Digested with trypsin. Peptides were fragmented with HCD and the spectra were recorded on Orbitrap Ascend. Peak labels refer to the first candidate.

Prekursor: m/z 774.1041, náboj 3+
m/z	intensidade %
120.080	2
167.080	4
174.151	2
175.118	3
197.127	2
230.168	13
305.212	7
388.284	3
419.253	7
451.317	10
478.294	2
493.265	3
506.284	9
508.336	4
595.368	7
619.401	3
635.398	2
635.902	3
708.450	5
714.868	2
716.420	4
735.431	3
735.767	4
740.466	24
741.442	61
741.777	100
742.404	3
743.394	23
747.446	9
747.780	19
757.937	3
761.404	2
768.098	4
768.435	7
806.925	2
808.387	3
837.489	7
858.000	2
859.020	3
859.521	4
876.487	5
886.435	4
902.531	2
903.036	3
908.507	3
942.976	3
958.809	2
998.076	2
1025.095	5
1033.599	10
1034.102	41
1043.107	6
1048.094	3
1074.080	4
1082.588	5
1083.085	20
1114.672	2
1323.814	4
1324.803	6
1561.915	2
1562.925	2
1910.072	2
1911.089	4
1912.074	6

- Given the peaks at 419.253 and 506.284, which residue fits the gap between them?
  The gap amounts to 87.031; the matching residue is serine (S) at residue mass 87.032.

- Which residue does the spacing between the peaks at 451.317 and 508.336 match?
  The match is glycine (G): gap 57.019, residue mass 57.021.

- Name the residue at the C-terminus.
  Lysine (K).

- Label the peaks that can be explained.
  305.21	tag ion
419.25	b(1)
451.32	y(1)
478.29	a(2)
506.28	b(2)
508.34	y(2)
595.37	y(3)
635.40	y(6)++
635.90	y(6)++ iso1
708.45	y(4)
740.47	y(8)++
741.44	p-H3PO4+++
741.78	p-H3PO4+++ iso1
742.40	b(8)++
743.39	b(5)-H3PO4
757.94	b(9)-H3PO4++
768.10	p-H2O+++
768.44	p-H2O+++ iso1
806.93	b(9)++
837.49	y(5)
858.00	b(11)-H3PO4++
859.02	y(11)-H3PO4++
859.52	y(11)-H3PO4++ iso1
902.53	y(12)-H3PO4++
903.04	y(12)-H3PO4++ iso1

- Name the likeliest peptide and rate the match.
  (tmtpro)-NSPAS(ph)PLK(tmtpro)ELSGK(tmtpro) 99%

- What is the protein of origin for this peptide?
  A-kinase anchor protein 10, mitochondrial (AKAP10, O43572, Homo sapiens), residues 277 to 289.

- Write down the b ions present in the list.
  b1, b2, b8 and b9.

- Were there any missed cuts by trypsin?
  After K8; 1 in total.

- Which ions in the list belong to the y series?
  y1, y2, y3, y4, y5, y6 and y8.